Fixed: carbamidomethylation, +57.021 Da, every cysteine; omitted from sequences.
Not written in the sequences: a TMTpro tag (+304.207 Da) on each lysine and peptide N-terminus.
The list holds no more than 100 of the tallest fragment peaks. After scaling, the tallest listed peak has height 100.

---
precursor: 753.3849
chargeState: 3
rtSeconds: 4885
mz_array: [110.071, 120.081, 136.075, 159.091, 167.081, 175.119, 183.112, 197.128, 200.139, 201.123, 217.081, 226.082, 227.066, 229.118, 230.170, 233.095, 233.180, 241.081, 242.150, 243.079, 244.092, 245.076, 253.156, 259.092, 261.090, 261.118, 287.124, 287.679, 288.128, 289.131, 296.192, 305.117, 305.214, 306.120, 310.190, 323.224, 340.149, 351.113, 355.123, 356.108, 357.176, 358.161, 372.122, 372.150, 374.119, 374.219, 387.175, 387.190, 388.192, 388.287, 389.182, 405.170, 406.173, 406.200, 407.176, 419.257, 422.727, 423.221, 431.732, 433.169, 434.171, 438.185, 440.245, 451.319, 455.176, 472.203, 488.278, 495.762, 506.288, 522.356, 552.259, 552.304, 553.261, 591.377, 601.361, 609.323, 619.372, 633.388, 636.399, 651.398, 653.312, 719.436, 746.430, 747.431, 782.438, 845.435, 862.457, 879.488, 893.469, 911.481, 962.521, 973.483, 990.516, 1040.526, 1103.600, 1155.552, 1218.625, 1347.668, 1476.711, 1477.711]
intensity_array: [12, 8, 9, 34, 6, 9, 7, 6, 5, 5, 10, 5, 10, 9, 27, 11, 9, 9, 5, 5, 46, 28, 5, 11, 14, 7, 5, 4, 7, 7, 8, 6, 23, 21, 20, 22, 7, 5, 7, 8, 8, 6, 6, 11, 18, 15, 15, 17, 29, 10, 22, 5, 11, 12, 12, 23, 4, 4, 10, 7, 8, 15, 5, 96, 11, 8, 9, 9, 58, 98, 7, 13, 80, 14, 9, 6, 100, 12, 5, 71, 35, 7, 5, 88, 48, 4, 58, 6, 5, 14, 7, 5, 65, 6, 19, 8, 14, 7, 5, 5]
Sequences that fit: {"NSLQDQLDEEMEAK": "99%"}
Modified residues: only the fixed ones
Molecular formula: C82[13C]14H158N20[15N]4O35S
Intensity explained: 64%
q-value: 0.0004
Protein match: Myosin-11 (MYH11, P35749)
Organism: Homo sapiens
Stretches of unproven order: none
What each peak is: 619.372 [b3] | 522.356 [y2] | 451.319 [y1] | 747.431 [b4] | 651.398 [y3] | 990.516 [b6] | 506.288 [b2] | 862.457 [b5] | 782.438 [y4] | 244.092 [QD internal] | 245.076 [DE internal] | 419.257 [b1] | 305.214 [whole tag] | 1103.600 [b7] | 374.119 [DEE internal] | 261.090 [EM internal] | 1218.625 [b8] | 591.377 [a3] | 911.481 [y5] | 633.388 [y3-H2O] | 259.092 [EE internal] | 233.095 [EM-CO internal] | 372.150 [QDQ internal] | 217.081 [DE-CO internal] | 227.066 [DE-H2O internal] | 229.118 [LD internal] | 601.361 [b3-H2O] | 488.278 [b2-H2O] | 241.081 [EE-H2O internal] | 472.203 [DQLD internal] | 357.176 [LQD internal] | 356.108 [DEE-H2O internal] | 1155.552 [y7] | 962.521 [a6] | 1347.668 [b9] | 183.112 [SL-H2O internal] | 340.149 [LDE-H2O internal] | 719.436 [a4] | 1040.526 [y6] | 358.161 [LDE internal] | 973.483 [b6-NH3] | 243.079 [EM-H2O internal] | 201.123 [SL internal] | 242.150 [LQ internal] | 893.469 [y5-H2O] | 1476.711 [b10] | 1477.711 [b10 isotope] | 845.435 [b5-NH3]

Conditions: The biological material was derived from Homo sapiens. Protein digestion was performed with trypsin. The spectra come from Orbitrap Exploris 480, and fragmentation was by HCD.